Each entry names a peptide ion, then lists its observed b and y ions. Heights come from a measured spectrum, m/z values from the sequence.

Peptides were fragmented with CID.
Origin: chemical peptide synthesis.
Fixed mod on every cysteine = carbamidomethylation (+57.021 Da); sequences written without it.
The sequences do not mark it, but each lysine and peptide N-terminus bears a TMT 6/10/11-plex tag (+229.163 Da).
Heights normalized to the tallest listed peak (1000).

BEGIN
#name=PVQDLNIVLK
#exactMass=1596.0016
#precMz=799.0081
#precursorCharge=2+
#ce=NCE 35
mz  Height  Annotation
376.276  390  y1
426.291  160  b2
489.360  420  y2
554.350  160  b3
586.366  10  y8(2+)
588.428  340  y3
669.377  1000  b4
701.512  140  y4
782.461  180  b5
815.555  190  y5
896.504  330  b6
928.639  740  y6
1009.588  360  b7
1043.666  200  y7
1108.656  390  b8
1171.725  190  y8
1221.740  300  b9
1270.793  40  y9
END

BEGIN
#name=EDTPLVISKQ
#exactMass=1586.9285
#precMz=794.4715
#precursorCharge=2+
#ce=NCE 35
mz  Height  Annotation
359.213  140  b1
402.263  40  y5(2+)
474.240  1000  b2
504.334  80  y2
557.855  40  y8(2+)
575.287  330  b3
591.366  310  y3
672.340  80  b4
704.450  310  y4
721.437  710  b9(2+)
785.424  590  b5
803.519  90  y5
884.493  270  b6
916.603  30  y6
997.577  190  b7
1013.656  520  y7
1084.609  60  b8
1114.703  650  y8
1229.730  110  y9
END

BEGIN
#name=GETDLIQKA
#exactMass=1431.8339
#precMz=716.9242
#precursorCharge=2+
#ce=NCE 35
mz  Height  Annotation
287.192  30  b1
416.234  190  b2
447.313  230  y2
509.311  10  y7(2+)
517.282  70  b3
573.832  10  y8(2+)
575.371  250  y3
632.309  1000  b4
672.400  890  b8(2+)
688.456  230  y4
745.393  250  b5
801.540  800  y5
858.477  290  b6
916.567  90  y6
986.536  180  b7
1017.614  210  y7
1146.657  40  y8
END

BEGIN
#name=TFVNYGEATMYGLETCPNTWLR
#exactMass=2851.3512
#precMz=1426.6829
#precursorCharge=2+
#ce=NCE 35
mz  Height  Annotation
474.282  30  y3
478.286  180  b2
575.330  40  y4
577.355  290  b3
673.830  20  y11(2+)
689.373  30  y5
691.398  410  b4
786.426  480  y6
820.882  10  y13(2+)
854.461  420  b5
871.405  10  y14(2+)
906.924  20  y15(2+)
911.482  220  b6
946.456  330  y7
999.956  40  y17(2+)
1040.525  720  b7
1047.504  610  y8
1081.488  40  y18(2+)
1111.562  500  b8
1138.509  10  y19(2+)
1176.547  510  y9
1188.043  20  y20(2+)
1212.610  450  b9
1261.578  40  y21(2+)
1289.631  180  y10
1343.650  340  b10
1346.652  1000  y11
1506.714  460  b11
1509.715  730  y12
1563.735  190  b12
1640.756  460  y13
1676.819  260  b13
1741.804  470  y14
1805.862  320  b14
1812.841  660  y15
1906.909  110  b15
1941.883  150  y16
1998.905  640  y17
END

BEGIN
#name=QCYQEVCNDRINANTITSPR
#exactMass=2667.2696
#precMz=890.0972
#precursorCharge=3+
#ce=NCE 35
mz  Height  Annotation
272.172  20  y2
358.229  100  b1
359.204  60  y3
430.235  10  y8(2+)
460.251  60  y4
487.257  10  y9(2+)
518.259  130  b2
543.799  20  y10(2+)
573.336  50  y5
621.849  1000  y11(2+)
674.383  90  y6
679.363  80  y12(2+)
681.323  110  b3
736.384  90  y13(2+)
788.426  110  y7
791.851  130  b10(2+)
809.381  200  b4
816.400  130  y14(2+)
848.393  120  b11(2+)
859.463  510  y8
865.934  810  y15(2+)
905.414  120  b12(2+)
930.455  80  y16(2+)
938.424  460  b5
940.933  120  b13(2+)
973.506  190  y9
994.484  90  y17(2+)
997.954  80  b14(2+)
1037.492  260  b6
1048.478  120  b15(2+)
1076.016  230  y18(2+)
1086.590  180  y10
1105.020  90  b16(2+)
1156.031  400  y19(2+)
1197.523  80  b7
1199.060  130  b18(2+)
1242.691  90  y11
1247.586  250  b19(2+)
1311.566  60  b8
1357.718  10  y12
1426.593  310  b9
END

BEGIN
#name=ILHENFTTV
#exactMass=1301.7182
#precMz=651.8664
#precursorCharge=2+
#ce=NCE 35
mz  Height  Annotation
219.134  51  y2
320.182  34  y3
343.254  68  b1
361.724  119  b4(2+)
418.745  949  b5(2+)
456.338  169  b2
467.250  17  y4
492.279  831  b6(2+)
542.803  491  b7(2+)
581.293  34  y5
593.397  1000  b3
710.336  34  y6
722.440  322  b4
836.483  220  b5
847.394  51  y7
960.479  34  y8
983.551  271  b6
1084.599  85  b7
END